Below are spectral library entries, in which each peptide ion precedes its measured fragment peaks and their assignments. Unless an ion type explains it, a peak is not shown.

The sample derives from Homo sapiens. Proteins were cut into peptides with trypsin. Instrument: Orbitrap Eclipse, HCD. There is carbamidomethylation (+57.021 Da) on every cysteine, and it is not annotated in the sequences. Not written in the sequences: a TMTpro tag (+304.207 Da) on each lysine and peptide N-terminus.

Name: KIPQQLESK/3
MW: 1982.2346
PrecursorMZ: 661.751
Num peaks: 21
226.118 13 internal PQ
305.213 28 tag ion
354.176 12 internal PQQ
369.260 69 b1(2+)
425.802 72 b2(2+)
451.318 35 y1
467.259 7 internal IPQQ
538.353 70 y2
602.387 47 b5(2+)
649.382 8 y3-18
656.074 14 precursor-17(3+)
658.928 21 b6(2+)
667.392 43 y3
723.450 16 b7(2+)
737.513 40 b1
780.475 34 y4
850.597 37 b2
891.507 10 y5-17
908.533 19 y5
1133.643 100 y7
1246.727 13 y8
Certainty: firm, 99%